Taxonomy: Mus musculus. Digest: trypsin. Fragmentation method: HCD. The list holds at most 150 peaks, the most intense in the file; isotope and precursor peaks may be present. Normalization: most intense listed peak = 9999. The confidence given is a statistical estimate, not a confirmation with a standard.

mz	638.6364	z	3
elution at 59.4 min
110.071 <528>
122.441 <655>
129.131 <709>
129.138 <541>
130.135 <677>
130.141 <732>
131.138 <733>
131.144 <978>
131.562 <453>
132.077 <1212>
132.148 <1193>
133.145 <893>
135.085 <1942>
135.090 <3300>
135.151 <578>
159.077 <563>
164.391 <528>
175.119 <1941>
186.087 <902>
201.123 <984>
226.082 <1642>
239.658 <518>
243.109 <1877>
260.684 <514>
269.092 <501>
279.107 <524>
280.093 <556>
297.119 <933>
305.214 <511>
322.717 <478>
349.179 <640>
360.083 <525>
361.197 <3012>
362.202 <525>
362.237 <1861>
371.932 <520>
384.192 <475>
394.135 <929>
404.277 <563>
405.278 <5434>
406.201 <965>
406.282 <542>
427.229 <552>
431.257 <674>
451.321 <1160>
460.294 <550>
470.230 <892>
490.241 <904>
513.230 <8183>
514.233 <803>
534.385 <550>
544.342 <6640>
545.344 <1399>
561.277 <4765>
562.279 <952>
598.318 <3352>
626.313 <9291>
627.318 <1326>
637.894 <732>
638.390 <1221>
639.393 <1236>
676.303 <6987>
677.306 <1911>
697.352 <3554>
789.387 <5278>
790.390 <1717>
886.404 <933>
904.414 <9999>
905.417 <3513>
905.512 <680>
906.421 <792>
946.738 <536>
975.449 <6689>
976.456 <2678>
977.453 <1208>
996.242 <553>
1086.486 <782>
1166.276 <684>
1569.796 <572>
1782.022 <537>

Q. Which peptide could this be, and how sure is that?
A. (+304.21)-GC(+47.98)LANQADLDAEWR
ID confidence: fairly high
Other contenders: -

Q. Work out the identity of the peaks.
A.
129.131 reporter ion
129.138 reporter ion
130.135 reporter ion
130.141 reporter ion
131.138 reporter ion
131.144 reporter ion
132.148 reporter ion
133.145 reporter ion
135.151 reporter ion
175.119 y(1)
186.087 internal-AN
243.109 internal-NQ
305.214 intact tag
361.197 y(2)
362.202 y(2) iso1
362.237 b(1)
427.229 internal-LANQ
490.241 y(3)
513.230 b(2)
514.233 b(2) iso1
561.277 y(4)
562.279 y(4) iso1
598.318 a(3)
626.313 b(3)
627.318 b(3) iso1
676.303 y(5)
677.306 y(5) iso1
697.352 b(4)
789.387 y(6)
790.390 y(6) iso1
886.404 y(7)-18
904.414 y(7)
905.417 y(7) iso1
906.421 y(7) iso2
975.449 y(8)
976.456 y(8) iso1
977.453 y(8) iso2
1086.486 y(9)-17